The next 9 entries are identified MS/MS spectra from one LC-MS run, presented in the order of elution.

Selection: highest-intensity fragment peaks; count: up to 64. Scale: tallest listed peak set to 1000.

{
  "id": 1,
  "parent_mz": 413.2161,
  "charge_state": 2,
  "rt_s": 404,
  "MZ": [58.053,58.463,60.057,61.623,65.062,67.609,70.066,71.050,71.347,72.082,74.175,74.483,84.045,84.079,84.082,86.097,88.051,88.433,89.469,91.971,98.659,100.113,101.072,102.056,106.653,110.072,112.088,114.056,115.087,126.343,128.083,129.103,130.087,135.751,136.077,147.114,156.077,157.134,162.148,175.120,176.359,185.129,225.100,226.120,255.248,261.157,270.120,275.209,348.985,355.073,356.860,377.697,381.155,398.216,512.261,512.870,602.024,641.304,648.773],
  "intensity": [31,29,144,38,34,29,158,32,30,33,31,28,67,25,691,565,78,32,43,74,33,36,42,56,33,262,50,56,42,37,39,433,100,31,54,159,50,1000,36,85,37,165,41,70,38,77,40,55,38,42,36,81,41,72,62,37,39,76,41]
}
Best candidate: AIENHNK
How sure: 0.99
Peak annotations:
a2	157.134
K-NH3 immonium	84.082
L/I immonium	86.097
y1-H2O	129.103
H immonium	110.072
b2	185.129
y1	147.114
y1-NH3	130.087
y6++	377.697
y2	261.157
y5	641.304
y3	398.216
E-H2O immonium	84.045
y4	512.261
E immonium	102.056
int(ENH)	381.155

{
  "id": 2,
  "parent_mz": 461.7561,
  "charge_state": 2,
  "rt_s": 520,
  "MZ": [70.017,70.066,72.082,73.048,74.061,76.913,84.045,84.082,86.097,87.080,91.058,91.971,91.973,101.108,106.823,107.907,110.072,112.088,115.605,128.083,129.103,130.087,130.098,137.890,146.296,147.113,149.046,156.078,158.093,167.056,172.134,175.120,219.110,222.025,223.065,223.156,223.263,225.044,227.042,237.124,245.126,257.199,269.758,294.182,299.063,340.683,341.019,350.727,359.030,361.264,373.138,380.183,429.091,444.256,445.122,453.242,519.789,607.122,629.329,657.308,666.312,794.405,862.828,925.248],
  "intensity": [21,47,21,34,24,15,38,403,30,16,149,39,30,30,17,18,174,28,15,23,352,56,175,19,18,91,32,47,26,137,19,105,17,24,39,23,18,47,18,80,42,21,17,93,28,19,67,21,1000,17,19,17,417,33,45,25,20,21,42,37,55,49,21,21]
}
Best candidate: KKNEEFK
How sure: 0.90
Peak annotations:
K-NH3 immonium	84.082
y1-H2O	129.103
y2	294.182
y1	147.113
y1-NH3	130.087
y5	666.312
y6	794.405
b5	629.329
E-H2O immonium	84.045
a1	101.108
parent-NH3++	453.242
b2	257.199

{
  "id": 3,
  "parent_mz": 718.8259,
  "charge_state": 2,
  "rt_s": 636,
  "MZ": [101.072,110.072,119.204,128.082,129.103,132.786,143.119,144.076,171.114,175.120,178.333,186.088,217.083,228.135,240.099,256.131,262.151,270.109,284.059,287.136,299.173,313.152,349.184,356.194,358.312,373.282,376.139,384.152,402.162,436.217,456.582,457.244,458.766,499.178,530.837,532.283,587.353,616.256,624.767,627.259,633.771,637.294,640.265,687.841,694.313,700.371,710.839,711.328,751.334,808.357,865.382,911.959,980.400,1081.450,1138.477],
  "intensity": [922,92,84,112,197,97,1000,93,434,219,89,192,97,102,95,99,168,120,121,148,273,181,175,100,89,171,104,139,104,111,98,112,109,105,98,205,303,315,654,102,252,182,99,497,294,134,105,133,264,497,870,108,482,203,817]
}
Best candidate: AVQGTDGGGGSNSSSR
How sure: 0.99
Peak annotations:
a2	143.119
Q immonium	101.072
y10	865.382
y13	1138.477
y14-H2O++	624.767
y9	808.357
y11	980.400
b2	171.114
y7	694.313
b3	299.173
y8	751.334
y14++	633.771
y1	175.120
y12	1081.450
int(QG)	186.088
y6	637.294
y3	349.184
y2	262.151
int(QGT)	287.136
b5	457.244
y4	436.217
int(QGTD)	402.162
int(VQ)	228.135
b4	356.194
int(TD)	217.083

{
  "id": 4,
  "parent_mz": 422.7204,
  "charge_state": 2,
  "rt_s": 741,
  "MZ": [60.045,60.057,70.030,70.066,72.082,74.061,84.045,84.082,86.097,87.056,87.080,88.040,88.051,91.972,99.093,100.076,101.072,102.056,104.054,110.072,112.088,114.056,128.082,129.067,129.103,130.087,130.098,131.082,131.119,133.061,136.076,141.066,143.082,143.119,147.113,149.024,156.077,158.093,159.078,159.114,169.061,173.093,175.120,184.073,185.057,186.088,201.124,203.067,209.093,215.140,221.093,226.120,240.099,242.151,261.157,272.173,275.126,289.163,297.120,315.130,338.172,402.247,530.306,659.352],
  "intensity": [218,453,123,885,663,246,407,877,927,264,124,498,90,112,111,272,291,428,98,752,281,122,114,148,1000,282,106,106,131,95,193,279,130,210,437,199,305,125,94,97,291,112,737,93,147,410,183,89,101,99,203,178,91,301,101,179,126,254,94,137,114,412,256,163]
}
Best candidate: ANEQLNR
How sure: 0.98
Peak annotations:
L/I immonium	86.097
y1	175.120
E immonium	102.056
y3	402.247
b2	186.088
E-H2O immonium	84.045
Q immonium	101.072
b2-NH3	169.061
R-NH3 immonium	112.088
N immonium	87.056
y4	530.306
y2	289.163
y5	659.352
b3	315.130
a2	158.093
b3-H2O	297.120

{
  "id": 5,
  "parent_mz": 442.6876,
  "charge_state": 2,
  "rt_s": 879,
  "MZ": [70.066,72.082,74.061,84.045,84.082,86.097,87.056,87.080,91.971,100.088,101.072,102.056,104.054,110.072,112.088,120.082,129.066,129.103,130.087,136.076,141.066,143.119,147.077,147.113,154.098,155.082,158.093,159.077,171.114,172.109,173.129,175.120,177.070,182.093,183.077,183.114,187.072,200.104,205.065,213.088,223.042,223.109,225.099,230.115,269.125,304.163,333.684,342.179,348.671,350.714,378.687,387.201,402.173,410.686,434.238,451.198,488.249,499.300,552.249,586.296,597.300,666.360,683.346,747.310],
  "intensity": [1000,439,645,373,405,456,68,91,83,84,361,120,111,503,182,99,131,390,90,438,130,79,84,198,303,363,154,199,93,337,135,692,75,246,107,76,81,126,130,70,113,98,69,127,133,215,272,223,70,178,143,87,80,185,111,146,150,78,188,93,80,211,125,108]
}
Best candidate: M(+15.99)GQTM(+15.99)ER
How sure: 0.90
Peak annotations:
y1	175.120
T immonium	74.061
E-H2O immonium	84.045
Q immonium	101.072
y2	304.163
y4	552.249
parent-CH4SO++	410.686
R-NH3 immonium	112.088
y1-NH3	158.093
y4-CH4SO	488.249
y3	451.198
b3-CH4SO	269.125
b2-CH4SO	141.066
b2	205.065
E immonium	102.056
M immonium	104.054
y3-CH4SO	387.201
a2	177.070

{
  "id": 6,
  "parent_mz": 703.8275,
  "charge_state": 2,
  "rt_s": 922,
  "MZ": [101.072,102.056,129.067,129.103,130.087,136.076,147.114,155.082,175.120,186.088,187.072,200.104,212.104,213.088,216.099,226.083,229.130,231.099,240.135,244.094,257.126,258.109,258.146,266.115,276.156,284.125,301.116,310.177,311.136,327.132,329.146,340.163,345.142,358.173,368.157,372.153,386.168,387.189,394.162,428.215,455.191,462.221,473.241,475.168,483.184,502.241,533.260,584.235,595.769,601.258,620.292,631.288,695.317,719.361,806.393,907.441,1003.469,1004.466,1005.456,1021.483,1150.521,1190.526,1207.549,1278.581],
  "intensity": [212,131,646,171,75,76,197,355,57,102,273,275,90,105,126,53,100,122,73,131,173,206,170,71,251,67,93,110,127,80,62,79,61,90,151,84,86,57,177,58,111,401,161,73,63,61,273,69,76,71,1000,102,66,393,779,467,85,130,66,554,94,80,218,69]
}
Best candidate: GAAGENTSVSAGEEK
How sure: 0.99
Peak annotations:
y6	620.292
y8	806.393
b2	129.067
y10	1021.483
y9	907.441
y4	462.221
y7	719.361
b3	200.104
int(GE)	187.072
y5	533.260
y2	276.156
y12	1207.549
a2	101.072
int(AGE)	258.109
y1	147.114
b4	257.126
y1-H2O	129.103
y2-H2O	258.146
b5-H2O	368.157
E immonium	102.056
int(EN)	244.094
y10-NH3	1004.466
int(NT)	216.099
y13-NH3++	631.288
a4	229.130
y11	1150.521
int(GEN)	301.116
a5	358.173
b5	386.168
y10-H2O	1003.469
int(AGEN)	372.153
y12-NH3	1190.526
int(ENT-H2O)	327.132
y12-NH3++	595.769
y1-NH3	130.087
b7	601.258
y13	1278.581
b7-NH3	584.235
parent-NH3++	695.317
b6-NH3	483.184
int(AAGE)	329.146
int(ENT)	345.142
y10-H2O++	502.241
y3-H2O	387.189
int(EN-H2O)	226.083

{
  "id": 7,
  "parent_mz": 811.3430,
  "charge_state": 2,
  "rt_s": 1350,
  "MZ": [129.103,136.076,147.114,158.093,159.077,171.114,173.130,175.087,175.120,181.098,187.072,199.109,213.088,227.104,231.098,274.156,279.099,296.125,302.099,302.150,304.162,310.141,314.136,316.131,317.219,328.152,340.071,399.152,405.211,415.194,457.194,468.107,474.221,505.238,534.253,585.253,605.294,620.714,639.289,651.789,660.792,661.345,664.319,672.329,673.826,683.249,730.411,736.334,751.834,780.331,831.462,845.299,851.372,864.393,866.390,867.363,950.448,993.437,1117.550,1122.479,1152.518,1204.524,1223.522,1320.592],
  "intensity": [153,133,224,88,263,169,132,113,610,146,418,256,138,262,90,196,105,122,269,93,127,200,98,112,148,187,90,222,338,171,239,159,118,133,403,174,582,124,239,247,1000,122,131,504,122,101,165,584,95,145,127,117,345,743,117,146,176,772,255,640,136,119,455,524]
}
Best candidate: DADPTEEQMAETER
How sure: 0.99
Peak annotations:
y11++	660.792
y8	993.437
y7	864.393
y9	1122.479
y1	175.120
y6	736.334
y5	605.294
y11	1320.592
y10	1223.522
b2	187.072
y4	534.253
y3	405.211
b3	302.099
a2	159.077
int(PT)	199.109
y11-H2O++	651.789
int(PTEE)	457.194
b4	399.152
int(PTE-H2O)	310.141
int(PTE)	328.152
int(PTEEQ)	585.253
int(PT-CO)	171.114
int(PT-H2O)	181.098
int(DP)	213.088
y2	304.162
int(DPT-H2O)	296.125
int(DPT)	314.136
int(TE)	231.098
y1-NH3	158.093

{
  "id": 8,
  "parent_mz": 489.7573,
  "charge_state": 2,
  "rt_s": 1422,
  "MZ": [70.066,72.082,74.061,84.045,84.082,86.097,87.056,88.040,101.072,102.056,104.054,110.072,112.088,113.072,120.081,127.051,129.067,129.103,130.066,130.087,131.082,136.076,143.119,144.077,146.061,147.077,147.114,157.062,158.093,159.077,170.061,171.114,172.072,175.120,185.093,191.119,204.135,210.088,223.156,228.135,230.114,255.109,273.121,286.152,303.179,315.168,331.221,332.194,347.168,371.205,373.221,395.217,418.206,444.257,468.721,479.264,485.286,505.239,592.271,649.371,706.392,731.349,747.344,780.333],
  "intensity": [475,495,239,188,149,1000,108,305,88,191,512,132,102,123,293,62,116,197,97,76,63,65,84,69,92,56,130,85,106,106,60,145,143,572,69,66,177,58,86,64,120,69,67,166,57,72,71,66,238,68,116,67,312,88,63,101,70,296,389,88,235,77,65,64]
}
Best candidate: NGTGGLFQGK
How sure: 0.99
Peak annotations:
L/I immonium	86.097
F immonium	120.081
T immonium	74.061
y7	706.392
y1-H2O	129.103
Q-NH3 immonium	84.045
y2	204.135
K-NH3 immonium	84.082
b2	172.072
y1	147.114
a1	87.056
y4	479.264
y6	649.371
Q immonium	101.072
y1-NH3	130.087
y3-NH3	315.168
b3-H2O	255.109
a2	144.077
b3	273.121
y8-H2O++	395.217
y3	332.194
int(GGL)	228.135

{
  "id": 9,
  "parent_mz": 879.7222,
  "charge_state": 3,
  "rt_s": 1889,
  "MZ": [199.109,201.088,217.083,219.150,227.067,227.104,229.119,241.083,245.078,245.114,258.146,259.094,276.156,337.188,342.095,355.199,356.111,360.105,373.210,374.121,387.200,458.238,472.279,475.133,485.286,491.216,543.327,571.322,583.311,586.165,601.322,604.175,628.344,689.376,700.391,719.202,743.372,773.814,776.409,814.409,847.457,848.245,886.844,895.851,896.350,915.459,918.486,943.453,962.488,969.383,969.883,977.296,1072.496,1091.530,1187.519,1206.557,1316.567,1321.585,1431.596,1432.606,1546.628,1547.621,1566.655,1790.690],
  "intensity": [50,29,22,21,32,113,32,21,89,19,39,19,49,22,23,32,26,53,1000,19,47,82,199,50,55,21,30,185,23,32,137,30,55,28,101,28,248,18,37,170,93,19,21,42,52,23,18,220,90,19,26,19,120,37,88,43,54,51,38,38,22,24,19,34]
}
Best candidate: RTEALGDAEEDEDDEDFVEVPEK
How sure: 0.99
Peak annotations:
y3	373.210
b7	743.372
b9	943.453
y4	472.279
b5	571.322
b8	814.409
y5	601.322
b10	1072.496
int(PE)	227.104
y6	700.391
y7	847.457
y8	962.488
int(ED)	245.078
b11	1187.519
b4	458.238
b6	628.344
b12	1316.567
int(DED)	360.105
b16++ isotope	896.350
y11	1321.585
int(PE-CO)	199.109
int(DEDD)	475.133
y2	276.156
b3	387.200
y10	1206.557
b16++	895.851
y2-H2O	258.146
y12-H2O	1432.606
b13	1431.596
y9	1091.530
b16	1790.690
y3-H2O	355.199
int(ED-H2O)	227.067
int(VE)	229.119
a5	543.327
int(EA)	201.088
int(EED-H2O)	356.111
b17++ isotope	969.883
b14 isotope	1547.621
a9	915.459
y5-H2O	583.311
int(DED-H2O)	342.095
int(ED-CO)	217.083
b14	1546.628
b16-H2O++	886.844
int(EE-H2O)	241.083
int(EDFV)	491.216
int(EED)	374.121
b17++	969.383
int(EE)	259.094
b14++	773.814

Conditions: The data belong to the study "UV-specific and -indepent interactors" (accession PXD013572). Material from Homo sapiens was analysed. Sample details: strain: U2OS Flp-In/T-REx; material: cells, chromatin-enriched fraction; treatment: UV-C irradiation; dose: 20 J/m2; time: 1 h after UV; medium: DMEM with 10% fetal bovine serum. The enzyme used for digestion was trypsin. For these measurements the instrument was Q Exactive and fragmentation was done by HCD.